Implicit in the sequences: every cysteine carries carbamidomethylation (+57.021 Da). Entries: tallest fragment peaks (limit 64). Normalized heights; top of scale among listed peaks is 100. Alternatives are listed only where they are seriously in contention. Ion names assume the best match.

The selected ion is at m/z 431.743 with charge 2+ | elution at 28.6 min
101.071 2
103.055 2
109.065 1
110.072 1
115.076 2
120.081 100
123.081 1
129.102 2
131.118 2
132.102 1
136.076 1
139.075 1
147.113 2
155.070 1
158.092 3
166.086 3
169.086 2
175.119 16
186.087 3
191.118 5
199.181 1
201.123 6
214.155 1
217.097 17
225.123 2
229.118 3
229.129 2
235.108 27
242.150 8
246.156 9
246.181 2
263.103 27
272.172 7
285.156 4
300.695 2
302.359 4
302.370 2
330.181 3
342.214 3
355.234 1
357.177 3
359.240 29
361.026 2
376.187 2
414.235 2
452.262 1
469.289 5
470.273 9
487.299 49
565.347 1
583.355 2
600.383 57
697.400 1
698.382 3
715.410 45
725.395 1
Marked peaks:
m/z 175.119: y1 +R
m/z 246.156: y2 +A
m/z 359.240: y3 +L
m/z 487.299: y4 +Q
m/z 600.383: y5 +I
m/z 300.695: y5^2
m/z 715.410: y6 +D
m/z 263.103: b2 +FD
m/z 376.187: b3 +I
m/z 158.092: y1-17
m/z 229.129: y2-17
m/z 342.214: y3-17
m/z 469.289: y4-18
m/z 470.273: y4-17
m/z 583.355: y5-17
m/z 697.400: y6-18
m/z 698.382: y6-17
m/z 235.108: a2
m/z 201.123: internal DI-28
m/z 214.155: internal IQ-28
m/z 229.118: internal DI
m/z 242.150: internal IQ
m/z 355.234: internal IQL
m/z 357.177: internal DIQ
m/z 101.071: immonium Q
m/z 120.081: immonium F
Best candidate: FDIQLAR
Match confidence: 0.99
PTMs: none
Molecular formula: C39H63N11O11
Calculated mass: 861.4709 Da
Share of listed intensity explained: 84%
Backbone bonds with an ion: 6 of 6
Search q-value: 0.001
Observed mass: 861.471 Da

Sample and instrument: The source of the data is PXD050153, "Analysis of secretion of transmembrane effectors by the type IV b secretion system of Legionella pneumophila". Taxonomy: Legionella pneumophila. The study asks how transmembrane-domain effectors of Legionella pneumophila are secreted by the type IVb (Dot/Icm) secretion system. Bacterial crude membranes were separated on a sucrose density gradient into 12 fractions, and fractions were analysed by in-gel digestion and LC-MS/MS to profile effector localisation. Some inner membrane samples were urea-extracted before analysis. The proteins were cleaved with trypsin. These are HCD spectra acquired on Q Exactive.